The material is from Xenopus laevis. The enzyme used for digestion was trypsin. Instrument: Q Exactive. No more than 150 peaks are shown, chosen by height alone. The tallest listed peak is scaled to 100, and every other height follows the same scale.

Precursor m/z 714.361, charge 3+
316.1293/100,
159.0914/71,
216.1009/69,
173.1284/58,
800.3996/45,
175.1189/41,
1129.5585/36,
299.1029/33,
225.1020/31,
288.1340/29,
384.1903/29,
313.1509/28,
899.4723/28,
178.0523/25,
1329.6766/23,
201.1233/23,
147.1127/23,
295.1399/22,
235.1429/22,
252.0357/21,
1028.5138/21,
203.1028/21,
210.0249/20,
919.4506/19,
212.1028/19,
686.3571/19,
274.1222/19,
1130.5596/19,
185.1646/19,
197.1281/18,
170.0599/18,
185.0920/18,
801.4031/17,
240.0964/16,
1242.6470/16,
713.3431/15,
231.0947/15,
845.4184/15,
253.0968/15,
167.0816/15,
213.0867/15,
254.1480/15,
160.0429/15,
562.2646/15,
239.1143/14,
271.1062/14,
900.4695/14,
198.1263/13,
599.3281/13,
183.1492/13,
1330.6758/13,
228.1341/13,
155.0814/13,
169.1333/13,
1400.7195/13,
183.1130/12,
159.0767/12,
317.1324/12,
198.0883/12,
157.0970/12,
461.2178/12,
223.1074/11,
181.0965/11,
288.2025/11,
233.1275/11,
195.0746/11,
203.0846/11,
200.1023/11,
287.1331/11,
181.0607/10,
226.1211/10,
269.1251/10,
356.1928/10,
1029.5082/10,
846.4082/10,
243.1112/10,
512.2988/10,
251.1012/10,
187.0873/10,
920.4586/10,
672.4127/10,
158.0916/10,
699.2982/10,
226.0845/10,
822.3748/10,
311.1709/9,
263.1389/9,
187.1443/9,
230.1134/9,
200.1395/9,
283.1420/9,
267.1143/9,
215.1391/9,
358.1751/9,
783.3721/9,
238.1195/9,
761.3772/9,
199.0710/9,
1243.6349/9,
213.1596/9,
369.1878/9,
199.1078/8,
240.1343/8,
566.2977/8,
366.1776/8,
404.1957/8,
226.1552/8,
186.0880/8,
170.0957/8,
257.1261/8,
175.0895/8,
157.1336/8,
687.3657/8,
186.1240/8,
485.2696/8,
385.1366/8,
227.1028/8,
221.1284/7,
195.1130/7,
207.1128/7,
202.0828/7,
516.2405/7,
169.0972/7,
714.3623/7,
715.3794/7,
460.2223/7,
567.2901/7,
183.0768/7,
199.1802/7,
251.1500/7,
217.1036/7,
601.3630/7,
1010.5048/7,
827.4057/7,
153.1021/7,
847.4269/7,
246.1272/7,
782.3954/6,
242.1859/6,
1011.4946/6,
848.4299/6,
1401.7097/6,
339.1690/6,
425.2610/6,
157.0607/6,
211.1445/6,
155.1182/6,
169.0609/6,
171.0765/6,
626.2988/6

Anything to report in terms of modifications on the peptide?
No, none.

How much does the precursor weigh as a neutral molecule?
Take the m/z, subtract 1.00728, multiply what remains by 3, and you get 2140.061 Da.

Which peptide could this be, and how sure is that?
* WEIPSQASLTEVNSSSHLR: 0.99

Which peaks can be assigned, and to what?
158.0916 y1-NH3, 159.0914 W immonium, 175.1189 y1, 269.1251 internal SQA-H2O, 287.1331 internal SQA, 288.1340 a2, 288.2025 y2, 295.1399 internal PSQ-H2O, 313.1509 internal PSQ, 316.1293 b2, 317.1324 b2 M+1, 384.1903 internal PSQA, 425.2610 y3, 512.2988 y4, 599.3281 y5, 686.3571 y6, 687.3657 y6 M+1, 714.3623 parent(3+), 782.3954 y7-H2O, 783.3721 y7-NH3, 800.3996 y7, 801.4031 y7 M+1, 899.4723 y8, 900.4695 y8 M+1, 1010.5048 y9-H2O, 1011.4946 y9-NH3, 1028.5138 y9, 1029.5082 y9 M+1, 1129.5585 y10, 1130.5596 y10 M+1, 1242.6470 y11, 1329.6766 y12, 1330.6758 y12 M+1, 1400.7195 y13

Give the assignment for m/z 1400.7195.
The ion y13 accounts for m/z 1400.7195: the last 13 residues (ASLTEVNSSSHLR), charge 1+.